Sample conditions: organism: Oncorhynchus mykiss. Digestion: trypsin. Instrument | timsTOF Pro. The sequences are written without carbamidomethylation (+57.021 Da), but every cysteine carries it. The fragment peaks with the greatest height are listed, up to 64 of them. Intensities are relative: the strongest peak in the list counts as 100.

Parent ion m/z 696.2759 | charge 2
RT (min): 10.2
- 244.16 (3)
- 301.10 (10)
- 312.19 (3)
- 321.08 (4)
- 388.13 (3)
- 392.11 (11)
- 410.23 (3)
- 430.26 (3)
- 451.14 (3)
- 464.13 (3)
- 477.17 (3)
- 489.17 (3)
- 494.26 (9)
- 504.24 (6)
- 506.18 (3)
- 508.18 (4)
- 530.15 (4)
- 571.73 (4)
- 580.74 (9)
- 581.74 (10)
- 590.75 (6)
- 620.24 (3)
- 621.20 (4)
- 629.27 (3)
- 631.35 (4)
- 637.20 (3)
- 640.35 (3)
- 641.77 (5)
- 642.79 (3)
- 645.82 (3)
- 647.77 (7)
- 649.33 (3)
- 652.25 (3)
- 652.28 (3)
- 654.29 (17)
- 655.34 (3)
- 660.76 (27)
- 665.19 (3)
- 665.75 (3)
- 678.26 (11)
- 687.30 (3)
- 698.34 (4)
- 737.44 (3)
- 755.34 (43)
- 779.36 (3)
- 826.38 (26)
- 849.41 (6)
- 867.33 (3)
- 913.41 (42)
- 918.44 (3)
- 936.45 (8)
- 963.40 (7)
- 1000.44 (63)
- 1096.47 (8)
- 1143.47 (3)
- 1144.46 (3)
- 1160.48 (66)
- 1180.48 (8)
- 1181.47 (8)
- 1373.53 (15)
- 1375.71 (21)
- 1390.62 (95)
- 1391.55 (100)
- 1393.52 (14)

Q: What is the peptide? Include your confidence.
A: ACCSSATCSLM[Oxidation]K
Assignment confidence: 0.99

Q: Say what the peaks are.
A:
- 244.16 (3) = ?
- 301.10 (10) = ?
- 312.19 (3) = ?
- 321.08 (4) = ?
- 388.13 (3) = ?
- 392.11 (11) = b3
- 410.23 (3) = ?
- 430.26 (3) = y4-CH4SO
- 451.14 (3) = ?
- 464.13 (3) = ?
- 477.17 (3) = ?
- 489.17 (3) = ?
- 494.26 (9) = y4
- 504.24 (6) = ?
- 506.18 (3) = ?
- 508.18 (4) = int(CSLM[Oxidation])
- 530.15 (4) = ?
- 571.73 (4) = y10-H2O^2
- 580.74 (9) = y10^2
- 581.74 (10) = ?
- 590.75 (6) = ?
- 620.24 (3) = ?
- 621.20 (4) = ?
- 629.27 (3) = ?
- 631.35 (4) = ?
- 637.20 (3) = b6
- 640.35 (3) = ?
- 641.77 (5) = ?
- 642.79 (3) = ?
- 645.82 (3) = ?
- 647.77 (7) = ?
- 649.33 (3) = ?
- 652.25 (3) = y11-NH3^2
- 652.28 (3) = ?
- 654.29 (17) = ?
- 655.34 (3) = ?
- 660.76 (27) = y11^2
- 665.19 (3) = ?
- 665.75 (3) = ?
- 678.26 (11) = ?
- 687.30 (3) = ?
- 698.34 (4) = ?
- 737.44 (3) = ?
- 755.34 (43) = y6
- 779.36 (3) = ?
- 826.38 (26) = y7
- 849.41 (6) = y8-CH4SO
- 867.33 (3) = ?
- 913.41 (42) = y8
- 918.44 (3) = ?
- 936.45 (8) = y9-CH4SO
- 963.40 (7) = ?
- 1000.44 (63) = y9
- 1096.47 (8) = y10-CH4SO
- 1143.47 (3) = ?
- 1144.46 (3) = ?
- 1160.48 (66) = y10
- 1180.48 (8) = ?
- 1181.47 (8) = ?
- 1373.53 (15) = ?
- 1375.71 (21) = ?
- 1390.62 (95) = ?
- 1391.55 (100) = prec
- 1393.52 (14) = ?